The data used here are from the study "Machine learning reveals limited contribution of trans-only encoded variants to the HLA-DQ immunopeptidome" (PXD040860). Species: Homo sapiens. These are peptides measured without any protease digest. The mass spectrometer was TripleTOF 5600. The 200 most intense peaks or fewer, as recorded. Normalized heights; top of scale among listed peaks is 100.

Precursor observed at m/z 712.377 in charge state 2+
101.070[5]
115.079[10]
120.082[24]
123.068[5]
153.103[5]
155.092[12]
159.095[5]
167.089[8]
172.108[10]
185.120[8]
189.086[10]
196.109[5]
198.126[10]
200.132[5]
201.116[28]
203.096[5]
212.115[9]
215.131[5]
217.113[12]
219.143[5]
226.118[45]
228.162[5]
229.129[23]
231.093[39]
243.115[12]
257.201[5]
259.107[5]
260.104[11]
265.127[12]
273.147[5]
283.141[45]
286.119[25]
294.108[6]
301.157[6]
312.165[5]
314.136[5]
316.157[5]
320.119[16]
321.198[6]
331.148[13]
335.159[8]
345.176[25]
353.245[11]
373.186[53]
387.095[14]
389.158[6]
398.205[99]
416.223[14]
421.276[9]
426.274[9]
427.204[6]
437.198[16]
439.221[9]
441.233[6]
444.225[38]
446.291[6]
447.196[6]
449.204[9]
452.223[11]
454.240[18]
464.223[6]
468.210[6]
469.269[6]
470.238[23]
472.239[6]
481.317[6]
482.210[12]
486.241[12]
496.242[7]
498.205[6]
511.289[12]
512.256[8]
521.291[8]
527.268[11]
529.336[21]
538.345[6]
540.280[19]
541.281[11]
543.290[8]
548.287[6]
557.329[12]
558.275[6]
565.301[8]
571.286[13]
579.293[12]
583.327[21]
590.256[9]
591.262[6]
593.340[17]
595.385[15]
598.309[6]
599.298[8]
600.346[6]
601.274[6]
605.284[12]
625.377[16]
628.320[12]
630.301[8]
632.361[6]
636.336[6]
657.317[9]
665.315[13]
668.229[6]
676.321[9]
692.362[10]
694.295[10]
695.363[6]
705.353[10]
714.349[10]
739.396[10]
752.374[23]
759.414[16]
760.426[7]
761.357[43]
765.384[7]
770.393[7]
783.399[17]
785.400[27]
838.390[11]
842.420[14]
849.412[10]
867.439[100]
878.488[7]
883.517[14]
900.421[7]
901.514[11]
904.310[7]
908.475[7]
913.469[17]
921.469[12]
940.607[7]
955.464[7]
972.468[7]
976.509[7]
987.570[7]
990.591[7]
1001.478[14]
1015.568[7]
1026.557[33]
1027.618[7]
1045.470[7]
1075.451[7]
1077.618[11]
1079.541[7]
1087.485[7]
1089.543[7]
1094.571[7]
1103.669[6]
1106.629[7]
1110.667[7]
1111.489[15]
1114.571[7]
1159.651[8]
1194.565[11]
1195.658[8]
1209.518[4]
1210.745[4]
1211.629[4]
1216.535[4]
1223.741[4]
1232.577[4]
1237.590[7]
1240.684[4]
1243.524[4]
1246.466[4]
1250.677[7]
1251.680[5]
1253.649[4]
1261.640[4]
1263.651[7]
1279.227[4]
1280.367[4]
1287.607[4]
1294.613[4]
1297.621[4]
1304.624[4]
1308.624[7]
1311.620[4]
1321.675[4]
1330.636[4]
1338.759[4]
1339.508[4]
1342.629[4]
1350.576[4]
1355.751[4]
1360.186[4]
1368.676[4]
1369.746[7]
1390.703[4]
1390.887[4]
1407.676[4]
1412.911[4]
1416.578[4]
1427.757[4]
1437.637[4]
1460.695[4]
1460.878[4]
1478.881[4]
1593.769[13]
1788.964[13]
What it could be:
  LMQALPMGALPQGP 0.99
Formula: C63H106N16O17S2
Intensity explained: 27%
Backbone bonds with an ion: 9 of 13
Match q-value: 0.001
From protein: HLA class II histocompatibility antigen gamma chain (CD74, P04233)
Protein positions: 114-127
Taxon: Homo sapiens
Measured neutral mass: 1422.739 Da
Stretches of unproven order: L1-Q3, Q12-P14
Fragment annotation: 101.070 imm(Q), 260.104 internal-MGA, 283.141 y3-H2O, 286.119 internal-PMG, 301.157 y3, 331.148 internal-MQA, 373.186 b3, 398.205 y4, 427.204 b4-NH3, 444.225 b4, 470.238 internal-PMGAL, 511.289 y5, 540.280 b5-NH3, 541.281 b5-NH3 M+1, 557.329 b5, 565.301 y6-NH3, 636.336 b6-H2O, 770.393 y8, 785.400 b7, 842.420 b8, 867.439 y9, 913.469 b9, 1026.557 b10